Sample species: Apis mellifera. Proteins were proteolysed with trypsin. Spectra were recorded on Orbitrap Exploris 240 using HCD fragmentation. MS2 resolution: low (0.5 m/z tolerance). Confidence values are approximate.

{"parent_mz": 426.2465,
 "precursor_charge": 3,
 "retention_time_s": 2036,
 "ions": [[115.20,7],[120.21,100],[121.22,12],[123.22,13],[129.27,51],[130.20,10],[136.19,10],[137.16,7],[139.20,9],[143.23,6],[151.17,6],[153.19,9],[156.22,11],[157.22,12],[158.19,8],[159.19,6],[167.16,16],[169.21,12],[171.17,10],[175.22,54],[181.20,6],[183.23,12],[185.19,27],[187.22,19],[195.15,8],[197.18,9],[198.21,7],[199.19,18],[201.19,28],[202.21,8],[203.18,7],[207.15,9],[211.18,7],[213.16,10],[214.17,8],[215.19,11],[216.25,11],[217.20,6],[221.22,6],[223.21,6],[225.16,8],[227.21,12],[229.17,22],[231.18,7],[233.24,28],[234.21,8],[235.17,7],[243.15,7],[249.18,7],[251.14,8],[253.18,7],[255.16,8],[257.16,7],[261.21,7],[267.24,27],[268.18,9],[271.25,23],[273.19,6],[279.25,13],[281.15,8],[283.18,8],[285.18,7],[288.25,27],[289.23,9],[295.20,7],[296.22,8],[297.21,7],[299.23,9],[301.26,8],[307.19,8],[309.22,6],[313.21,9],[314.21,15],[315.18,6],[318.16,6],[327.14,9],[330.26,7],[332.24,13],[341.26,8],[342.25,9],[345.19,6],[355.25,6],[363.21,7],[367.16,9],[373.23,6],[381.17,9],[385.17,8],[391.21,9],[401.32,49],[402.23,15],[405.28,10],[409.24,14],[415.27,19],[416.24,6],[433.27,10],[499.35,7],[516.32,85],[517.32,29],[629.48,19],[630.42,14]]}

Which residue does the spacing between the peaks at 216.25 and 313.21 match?
Gap: 96.96 | Match: proline (P) | Residue mass: 97.05

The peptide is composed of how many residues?
Residues: 11.

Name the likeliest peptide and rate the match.
SKPSFTIDIIR (0.99)

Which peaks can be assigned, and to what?
120.21 → immonium F
516.32 → y4
175.22 → y1
401.32 → y3
517.32 → y4 isotope
288.25 → y2
271.25 → y2-NH3
629.48 → y5
199.19 → b2-NH3
402.23 → y3 isotope
157.22 → b3 2+ or y1-H2O
216.25 → b2
313.21 → b3
296.22 → b3-NH3
295.20 → b3-H2O
285.18 → a3
499.35 → y4-NH3

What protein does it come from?
Complement component 1 Q subcomponent-binding protein, mitochondrial (413762, A0A7M7R724), residues 154 to 164.

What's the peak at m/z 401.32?
Ion y3 is the peak at m/z 401.32: the last 3 residues (IIR), charge 1+.